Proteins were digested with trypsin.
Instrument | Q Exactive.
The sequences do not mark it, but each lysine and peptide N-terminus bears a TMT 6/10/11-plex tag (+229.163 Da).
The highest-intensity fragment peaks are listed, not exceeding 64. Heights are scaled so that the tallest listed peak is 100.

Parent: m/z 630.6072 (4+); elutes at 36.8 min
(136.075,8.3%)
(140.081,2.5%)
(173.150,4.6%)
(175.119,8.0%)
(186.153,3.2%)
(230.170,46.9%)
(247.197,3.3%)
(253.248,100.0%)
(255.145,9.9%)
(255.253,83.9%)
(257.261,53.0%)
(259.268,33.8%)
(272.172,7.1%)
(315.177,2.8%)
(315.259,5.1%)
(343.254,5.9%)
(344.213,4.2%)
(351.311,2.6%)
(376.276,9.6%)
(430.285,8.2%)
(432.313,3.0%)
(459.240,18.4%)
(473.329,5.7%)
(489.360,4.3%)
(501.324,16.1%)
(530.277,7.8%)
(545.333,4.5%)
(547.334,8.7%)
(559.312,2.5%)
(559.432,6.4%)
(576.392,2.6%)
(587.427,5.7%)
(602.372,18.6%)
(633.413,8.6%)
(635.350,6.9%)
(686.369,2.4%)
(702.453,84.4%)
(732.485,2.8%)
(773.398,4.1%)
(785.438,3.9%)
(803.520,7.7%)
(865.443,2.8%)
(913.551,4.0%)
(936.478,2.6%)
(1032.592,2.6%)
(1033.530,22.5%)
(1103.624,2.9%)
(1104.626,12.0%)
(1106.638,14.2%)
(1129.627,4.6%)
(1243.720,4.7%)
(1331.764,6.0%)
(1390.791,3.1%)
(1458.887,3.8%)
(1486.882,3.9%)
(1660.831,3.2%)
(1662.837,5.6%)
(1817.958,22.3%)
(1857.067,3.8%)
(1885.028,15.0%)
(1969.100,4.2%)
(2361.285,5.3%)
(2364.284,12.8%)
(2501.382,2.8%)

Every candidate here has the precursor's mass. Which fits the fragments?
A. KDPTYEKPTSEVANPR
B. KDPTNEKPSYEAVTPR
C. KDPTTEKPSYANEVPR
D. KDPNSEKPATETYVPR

D: KDPNSEKPATETYVPR. Compare the matched b and y ions: 5 for A, 5 for B, 5 for C and 13 for D.

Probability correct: 99%
Explained peaks:
b2 702.453
intact tag 230.170
y9 1033.530
y14 1817.958
y2-NH3 255.145
immonium Y 136.075
y1 175.119
y2 272.172
y5 635.350
a1 559.432
b1 587.427
b6 1129.627
b12-NH3 1969.100
b4 913.551
b7 1486.882
internal PNSEK 785.438
a7 1458.887
y10 1390.791
y7 865.443
y8 936.478